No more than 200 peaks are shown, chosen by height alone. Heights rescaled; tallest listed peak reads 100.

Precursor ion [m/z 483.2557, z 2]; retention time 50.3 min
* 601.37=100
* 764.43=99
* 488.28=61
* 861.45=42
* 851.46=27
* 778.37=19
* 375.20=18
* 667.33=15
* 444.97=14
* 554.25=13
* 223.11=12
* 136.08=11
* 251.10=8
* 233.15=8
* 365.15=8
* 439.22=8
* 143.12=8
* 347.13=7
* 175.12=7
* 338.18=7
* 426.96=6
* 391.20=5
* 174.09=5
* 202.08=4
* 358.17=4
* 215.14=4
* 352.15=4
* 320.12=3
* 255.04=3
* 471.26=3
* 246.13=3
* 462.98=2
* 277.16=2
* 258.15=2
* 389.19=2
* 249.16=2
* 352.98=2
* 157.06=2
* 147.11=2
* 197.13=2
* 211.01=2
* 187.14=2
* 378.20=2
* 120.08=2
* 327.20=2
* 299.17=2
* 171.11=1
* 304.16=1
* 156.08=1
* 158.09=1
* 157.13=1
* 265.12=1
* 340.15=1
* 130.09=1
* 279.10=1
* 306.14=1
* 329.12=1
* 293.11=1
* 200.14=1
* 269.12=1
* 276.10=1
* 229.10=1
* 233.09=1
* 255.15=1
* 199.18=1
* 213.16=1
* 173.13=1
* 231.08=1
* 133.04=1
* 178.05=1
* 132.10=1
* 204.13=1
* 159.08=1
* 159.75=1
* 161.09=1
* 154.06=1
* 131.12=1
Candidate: NSYLLAER - firm
PTMs: none | Elemental formula: C42H68N12O14 | Monoisotopic mass: 964.4978 Da | Intensity explained: 65% | Cleavages seen: 7 of 7 | Source protein: Protein-glutamine gamma-glutamyltransferase 2 (TGM2, P21980) | Protein positions: 573-580 | Taxon: Homo sapiens | Neutral mass: 964.497 Da | Specificity: one end was not made by the enzyme | Residues whose order the peaks leave open: none
Fragment matches: 175.12 = y1; 304.16 = y2; 375.20 = y3; 488.28 = y4; 601.37 = y5; 764.43 = y6; 851.46 = y7; 202.08 = b2; 365.15 = b3; 158.09 = y1-17; 358.17 = y3-17; 471.26 = y4-17; 347.13 = b3-18; 174.09 = a2; 223.11 = int SY-28; 233.09 = int SY-18; 249.16 = int YL-28; 251.10 = int SY; 277.16 = int YL; 136.08 = immonium Y

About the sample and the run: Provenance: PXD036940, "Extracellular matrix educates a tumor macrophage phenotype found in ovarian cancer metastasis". Sample: Homo sapiens. Experimental condition: clinical group: ovarian cancer metastasis; extract: ECM enrichment, urea solubilization, trypsin digest. The proteins were cleaved with trypsin. MS/MS acquired on Q Exactive.